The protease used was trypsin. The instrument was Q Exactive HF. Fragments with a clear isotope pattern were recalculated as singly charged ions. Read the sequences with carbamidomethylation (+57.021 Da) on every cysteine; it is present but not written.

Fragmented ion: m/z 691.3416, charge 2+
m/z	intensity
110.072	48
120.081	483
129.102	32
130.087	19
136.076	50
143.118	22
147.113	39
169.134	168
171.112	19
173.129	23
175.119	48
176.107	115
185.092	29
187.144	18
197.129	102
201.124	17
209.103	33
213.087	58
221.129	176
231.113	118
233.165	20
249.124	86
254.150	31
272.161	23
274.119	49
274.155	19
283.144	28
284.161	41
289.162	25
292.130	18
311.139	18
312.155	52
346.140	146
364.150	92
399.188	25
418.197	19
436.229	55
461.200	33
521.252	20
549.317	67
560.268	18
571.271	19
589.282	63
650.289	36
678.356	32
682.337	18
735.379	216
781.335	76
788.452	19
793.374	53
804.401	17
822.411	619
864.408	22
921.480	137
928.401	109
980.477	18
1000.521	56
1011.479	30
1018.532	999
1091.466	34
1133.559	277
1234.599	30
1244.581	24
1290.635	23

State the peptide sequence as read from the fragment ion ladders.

The precursor has m/z 691.3416 and charge 2+, which gives a neutral mass of 1380.669 Da.

The y series goes from the C-terminus, and its starting value is water plus a proton (19.018):
y1 175.119: +156.101 = R
y2 289.162: +114.043 = N
y3 436.229: +147.067 = F
y4 549.317: +113.088 = L/I
y5 678.356: +129.039 = E
y6 735.379: +57.023 = G
y7 822.411: +87.032 = S
y8 921.480: +99.069 = V
y9 1018.532: +97.052 = P
y10 1133.559: +115.027 = D
y11 1234.599: +101.040 = T
Subtracting the last y ion from MH+: 147.08 = F

b series, read from the N-terminus, beginning at a proton (1.007):
b2 249.124: +248.117 = possibly F + T
b3 364.150: +115.026 = D
b4 461.200: +97.050 = P
b5 560.268: +99.068 = V

Peptide: FTDPVSGELFNR | calculated mass: 1380.667 Da. The mass differences alone cannot distinguish L from I.

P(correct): 0.99
Peak labels:
* 120.081 = immonium F
* 169.134 = int. PV-CO
* 175.119 = y1
* 185.092 = int. DP-CO
* 197.129 = int. PV
* 213.087 = int. DP
* 221.129 = a2
* 231.113 = b2-H2O
* 249.124 = b2
* 284.161 = int. PVS
* 289.162 = y2
* 312.155 = int. DPV
* 346.140 = b3-H2O
* 364.150 = b3
* 399.188 = int. DPVS
* 436.229 = y3
* 461.200 = b4
* 549.317 = y4
* 560.268 = b5
* 678.356 = y5
* 682.337 = parent-H2O^2
* 735.379 = y6
* 804.401 = y7-H2O
* 822.411 = y7
* 921.480 = y8
* 1000.521 = y9-H2O
* 1018.532 = y9
* 1133.559 = y10
* 1234.599 = y11